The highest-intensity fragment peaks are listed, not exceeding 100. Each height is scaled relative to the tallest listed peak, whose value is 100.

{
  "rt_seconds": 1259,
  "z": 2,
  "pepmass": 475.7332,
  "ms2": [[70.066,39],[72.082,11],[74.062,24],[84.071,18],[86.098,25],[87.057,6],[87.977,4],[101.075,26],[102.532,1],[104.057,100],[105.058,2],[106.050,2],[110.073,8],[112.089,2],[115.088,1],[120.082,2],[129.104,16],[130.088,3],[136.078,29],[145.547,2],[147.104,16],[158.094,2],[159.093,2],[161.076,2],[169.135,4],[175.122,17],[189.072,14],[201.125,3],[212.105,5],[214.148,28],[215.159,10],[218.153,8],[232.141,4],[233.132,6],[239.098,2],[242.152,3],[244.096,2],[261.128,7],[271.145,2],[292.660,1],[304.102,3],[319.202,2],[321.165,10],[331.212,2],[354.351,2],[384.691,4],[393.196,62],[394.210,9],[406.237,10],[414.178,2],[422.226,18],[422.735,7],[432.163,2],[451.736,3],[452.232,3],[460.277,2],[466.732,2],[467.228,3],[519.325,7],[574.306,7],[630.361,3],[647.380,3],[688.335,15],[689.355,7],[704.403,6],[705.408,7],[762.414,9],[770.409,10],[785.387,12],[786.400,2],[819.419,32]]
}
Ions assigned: 218.153: y2 | 319.202: y3 | 406.237: y4 | 519.325: y5 | 647.380: y6 | 762.414: y7 | 819.419: y8 | 189.072: b2 | 304.102: b3 | 432.163: b4 | 129.104: y1-H2O | 130.088: y1-NH3 | 201.125: y2-NH3 | 630.361: y6-NH3 | 161.076: a2 | 466.732: parent-H2O 2+ | 467.228: parent-NH3 2+ | 74.062: immonium T | 86.098: immonium L/I | 104.057: immonium M
Best match: MGDQLSTAK (0.99)
Chemical formula: C38H67N11O15S
Monoisotopic mass: 949.4539 Da
Precursor error: -2.1 ppm
Explained intensity: 37%
Bonds covered: 7 of 8
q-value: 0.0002

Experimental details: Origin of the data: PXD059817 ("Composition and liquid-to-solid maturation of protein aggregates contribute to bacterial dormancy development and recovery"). In terms of species, the sample is from Escherichia coli. Sample details: material: cells; extract: insoluble protein aggregates (detergent-washed pellet). Cleavage enzyme: trypsin. Instrument for these spectra: Q Exactive HF.